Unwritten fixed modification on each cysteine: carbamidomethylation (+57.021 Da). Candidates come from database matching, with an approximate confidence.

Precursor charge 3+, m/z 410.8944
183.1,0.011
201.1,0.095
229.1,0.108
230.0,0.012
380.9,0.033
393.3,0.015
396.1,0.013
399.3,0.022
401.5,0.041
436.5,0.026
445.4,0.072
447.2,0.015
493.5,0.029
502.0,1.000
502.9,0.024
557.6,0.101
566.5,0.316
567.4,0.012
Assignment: VEIEANKSVNK (99%)
Modified residues: none
Elemental formula: C52H91N15O19
Calculated monoisotopic mass: 1229.6616 Da
Precursor error: -0.2 ppm
Explained intensity: 89%
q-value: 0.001
Protein: PDZ domain-containing protein 8 (Pdzd8, B9EJ80)
Protein positions: 913-923
Taxon: Mus musculus
Residues the ladder does not order: A5-K11
Peak labels:
y7^2	380.9
y8^2	445.4
y9^2	502.0
y10^2	566.5
b2	229.1
y10-H2O^2	557.6
a2	201.1

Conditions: The sample derives from Mus musculus. Conditions of this sample: strain: Neuro2A; material: cells; extract: FLAG immunoprecipitate. For digestion, trypsin was used. Data acquired on LTQ Orbitrap. Low-resolution MS/MS; allow 0.5 m/z on fragment masses.